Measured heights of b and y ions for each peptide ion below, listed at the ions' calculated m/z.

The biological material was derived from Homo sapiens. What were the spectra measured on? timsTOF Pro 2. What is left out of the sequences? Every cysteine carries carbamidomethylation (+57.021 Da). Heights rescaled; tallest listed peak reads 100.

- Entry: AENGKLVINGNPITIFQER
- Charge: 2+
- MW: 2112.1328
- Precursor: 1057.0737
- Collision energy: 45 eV
MZ	Intensity	Ion
500.246	100	b5+
579.289	56	y4+
793.420	56	y6+
1613.901	55	y14+
712.399	45	b7+
613.330	38	b6+
372.151	32	b4+
1110.590	32	b11+
1174.621	18	y10+

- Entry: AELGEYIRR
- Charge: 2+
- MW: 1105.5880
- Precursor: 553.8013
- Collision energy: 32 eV
MZ	Intensity	Ion
793.432	100	y6+
607.367	77	y4+
201.087	37	b2+
776.383	34	b7+
371.193	32	b4+
500.235	32	b5+
331.220	29	y2+
444.304	28	y3+
932.484	23	b8+
1035.558	17	y8+
906.516	17	y7+
314.171	14	b3+
736.410	7	y5+

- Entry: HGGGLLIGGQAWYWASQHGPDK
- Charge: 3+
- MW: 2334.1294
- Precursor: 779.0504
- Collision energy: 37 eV
MZ	Intensity	Ion
1025.480	100	y9+
481.264	82	b11++
574.304	71	b12++
655.836	64	b13++
839.401	58	y8+
648.383	56	b7+
961.521	56	b11+
445.746	53	b10++
1188.543	53	y10+
324.695	43	b7++
890.484	43	b10+
535.299	31	b6+
553.273	31	y5+
1687.761	31	y15+
687.815	28	y11++
1374.623	15	y11+
416.214	14	y4+
422.215	14	b5+

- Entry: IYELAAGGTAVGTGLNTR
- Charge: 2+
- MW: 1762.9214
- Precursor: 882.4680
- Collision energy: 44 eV
MZ	Intensity	Ion
406.197	100	b3+
1103.573	88	b12+
718.377	75	b7+
1245.655	63	y14+
519.281	55	b4+
1046.559	54	y11+
718.384	53	y7+
1358.739	51	y15+
277.155	46	b2+
1174.617	45	y13+
390.210	41	y3+
775.398	38	b8+
1488.769	35	b16+
876.446	34	b9+
590.318	34	b5+
888.490	34	y9+
1046.552	33	b11+
1487.781	30	y16+
560.315	29	y5+
817.453	28	y8+
1103.580	24	y12+
661.356	22	b6+
661.363	21	y6+
989.537	18	y10+